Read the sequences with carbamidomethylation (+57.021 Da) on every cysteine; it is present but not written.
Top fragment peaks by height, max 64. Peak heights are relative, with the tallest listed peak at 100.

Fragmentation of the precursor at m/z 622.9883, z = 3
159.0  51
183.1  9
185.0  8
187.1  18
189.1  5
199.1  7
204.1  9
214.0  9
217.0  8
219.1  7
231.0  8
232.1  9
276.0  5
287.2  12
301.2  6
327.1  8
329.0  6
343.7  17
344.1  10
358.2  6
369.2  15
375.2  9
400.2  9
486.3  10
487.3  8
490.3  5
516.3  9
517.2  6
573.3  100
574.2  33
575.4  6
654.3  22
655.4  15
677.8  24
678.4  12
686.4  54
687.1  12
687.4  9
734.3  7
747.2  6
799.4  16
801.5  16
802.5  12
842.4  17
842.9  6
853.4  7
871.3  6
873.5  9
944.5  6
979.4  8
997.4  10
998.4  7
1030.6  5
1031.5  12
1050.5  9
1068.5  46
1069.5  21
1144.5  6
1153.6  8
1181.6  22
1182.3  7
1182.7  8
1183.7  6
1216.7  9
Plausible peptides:
1. KFVFESN[Deamidated]GSALIGFHGR [highly likely, 95%]
Mods: deamidation on N7
Calculated mass: 1865.9424 Da
Matched intensity: 51%
Bond coverage: 11 of 16
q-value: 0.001
Peak labels:
mz,ion
185.0,y3++
214.0,y2-H2O
232.1,y2
276.0,b2
287.2,y5++
343.7,y6++
358.2,b3-NH3
369.2,y3
375.2,b3
400.2,y7++ or y12-H2O+++
490.3,b9-H2O++
516.3,y4
573.3,y5
574.2,y5 isotope
686.4,y6
799.4,y7
853.4,b7
979.4,b9-H2O
997.4,b9
998.4,b9 isotope
1068.5,b10
1069.5,b10 isotope
1181.6,b11
1216.7,y12

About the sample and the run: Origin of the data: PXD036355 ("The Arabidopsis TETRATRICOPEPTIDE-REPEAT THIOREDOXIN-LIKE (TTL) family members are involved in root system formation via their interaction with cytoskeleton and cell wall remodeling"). Sample from Arabidopsis thaliana. The sample: material: seedlings (2-week-old); extract: anti-GFP immunoprecipitate. The digesting enzyme was trypsin. Data acquired on Orbitrap Fusion. Fragment m/z values are accurate only to about 0.5.